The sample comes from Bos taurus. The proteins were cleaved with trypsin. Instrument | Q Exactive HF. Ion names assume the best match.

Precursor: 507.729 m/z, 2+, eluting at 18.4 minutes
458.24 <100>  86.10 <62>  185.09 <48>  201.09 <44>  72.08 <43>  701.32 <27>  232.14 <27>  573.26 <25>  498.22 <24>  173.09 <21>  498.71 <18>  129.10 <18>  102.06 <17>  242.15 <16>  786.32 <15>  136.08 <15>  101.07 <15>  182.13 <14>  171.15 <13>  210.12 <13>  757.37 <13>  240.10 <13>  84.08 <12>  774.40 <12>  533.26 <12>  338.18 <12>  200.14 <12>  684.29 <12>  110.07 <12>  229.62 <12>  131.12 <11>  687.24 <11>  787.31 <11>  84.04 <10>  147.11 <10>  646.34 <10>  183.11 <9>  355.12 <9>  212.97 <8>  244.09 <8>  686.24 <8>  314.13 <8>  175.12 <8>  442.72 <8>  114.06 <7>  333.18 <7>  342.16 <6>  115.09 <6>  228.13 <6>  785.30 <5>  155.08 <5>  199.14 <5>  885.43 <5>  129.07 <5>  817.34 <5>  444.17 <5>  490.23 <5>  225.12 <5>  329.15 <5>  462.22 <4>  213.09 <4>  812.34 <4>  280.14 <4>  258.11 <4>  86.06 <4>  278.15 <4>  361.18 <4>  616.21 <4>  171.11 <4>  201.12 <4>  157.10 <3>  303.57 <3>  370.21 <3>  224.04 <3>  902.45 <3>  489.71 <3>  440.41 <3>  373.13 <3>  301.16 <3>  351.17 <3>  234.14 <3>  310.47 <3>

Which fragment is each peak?
175.12  y1 +R
232.14  y2 +G
361.18  y3 +E
458.24  y4 +P
229.62  y4(2+)
573.26  y5 +D
701.32  y6 +Q
351.17  y6(2+)
114.06  b1 +[Acetyl]-A
185.09  b2 +A
314.13  b3 +E
684.29  y6-NH3
342.16  y6-H2O(2+)
86.06  a1
157.10  a2
329.15  internal-AEQ
355.12  internal-EQD-H2O
373.13  internal-EQD
84.04  immonium E-H2O
101.07  immonium Q
102.06  immonium E

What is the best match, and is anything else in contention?
[Acetyl]-AAEQDPEGR
Match probability: 99%
Alternatives: n/a
Another precursor seems to contribute: IQQIAEGEK [z=2] - y1 147.11, b2 242.15, y3 333.18, b3 370.21, y4 462.22, y5 533.26, y6 646.34, y7 774.40, y8 902.45